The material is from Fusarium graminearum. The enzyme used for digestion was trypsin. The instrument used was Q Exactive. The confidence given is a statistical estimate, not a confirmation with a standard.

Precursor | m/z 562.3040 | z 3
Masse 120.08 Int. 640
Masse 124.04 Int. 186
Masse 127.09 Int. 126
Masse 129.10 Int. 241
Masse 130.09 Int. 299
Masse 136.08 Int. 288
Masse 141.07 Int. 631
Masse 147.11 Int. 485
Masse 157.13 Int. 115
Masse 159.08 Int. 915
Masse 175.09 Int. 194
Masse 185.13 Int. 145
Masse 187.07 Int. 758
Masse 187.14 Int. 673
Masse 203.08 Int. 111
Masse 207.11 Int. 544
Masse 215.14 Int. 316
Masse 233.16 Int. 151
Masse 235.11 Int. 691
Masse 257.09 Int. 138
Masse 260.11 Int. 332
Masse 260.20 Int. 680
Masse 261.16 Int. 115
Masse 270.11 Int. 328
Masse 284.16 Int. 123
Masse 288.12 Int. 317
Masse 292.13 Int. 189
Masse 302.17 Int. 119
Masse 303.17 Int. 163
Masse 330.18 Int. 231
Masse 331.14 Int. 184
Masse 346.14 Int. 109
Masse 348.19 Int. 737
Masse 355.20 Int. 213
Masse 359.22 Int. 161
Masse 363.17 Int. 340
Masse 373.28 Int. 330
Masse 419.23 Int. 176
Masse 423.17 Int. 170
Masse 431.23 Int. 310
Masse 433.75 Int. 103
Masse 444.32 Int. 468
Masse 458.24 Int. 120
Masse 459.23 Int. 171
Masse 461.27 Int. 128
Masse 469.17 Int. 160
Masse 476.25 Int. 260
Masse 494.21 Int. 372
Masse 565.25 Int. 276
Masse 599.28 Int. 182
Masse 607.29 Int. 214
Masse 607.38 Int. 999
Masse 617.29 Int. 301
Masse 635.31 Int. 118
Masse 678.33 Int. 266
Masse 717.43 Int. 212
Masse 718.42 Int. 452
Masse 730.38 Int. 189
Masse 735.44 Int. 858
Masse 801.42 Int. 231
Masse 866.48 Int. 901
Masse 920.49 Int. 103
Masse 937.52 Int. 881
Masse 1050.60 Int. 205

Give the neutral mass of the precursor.
1683.890 Da, where the mass equals 3 times (m/z − 1.00728).

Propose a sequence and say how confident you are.
1. GETLSFLAMQYAIIK - 99%

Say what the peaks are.
y5 607.38; a2 159.08; y7 866.48; y8 937.52; y6 735.44; b2 187.07; internal-LSF 348.19; internal-SF 235.11; y2 260.20; y3^2+ 187.14; F immonium 120.08; internal-SF-CO 207.11; y1 147.11; y4 444.32; y6-NH3 718.42; internal-AMQY 494.21; internal-QYA 363.17; internal-MQ 260.11; y3 373.28; b3-H2O 270.11; b3 288.12; internal-TL 215.14; b6-H2O 617.29; y1-NH3 130.09; Y immonium 136.08; internal-QYAI 476.25; y1-H2O 129.10; b8-H2O 801.42; internal-LSF-H2O 330.18; y9 1050.60; internal-AM-CO 175.09; b7-H2O 730.38; internal-QY 292.13; internal-AMQ 331.14; internal-SFLA 419.23; internal-MQY 423.17; internal-FL-CO 233.16; internal-LA 185.13; internal-LSFL 461.27; internal-TLS-H2O 284.16; internal-TLS 302.17; b6 635.31; internal-FL 261.16; internal-LA-CO 157.13; internal-AM 203.08; y8-NH3 920.49; y7^2+ 433.75

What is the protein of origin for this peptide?
NADP-dependent oxidoreductase domain-containing protein (FUG_LOCUS145156, A0A4E9DQ27, Gibberella zeae), residues 510 to 524.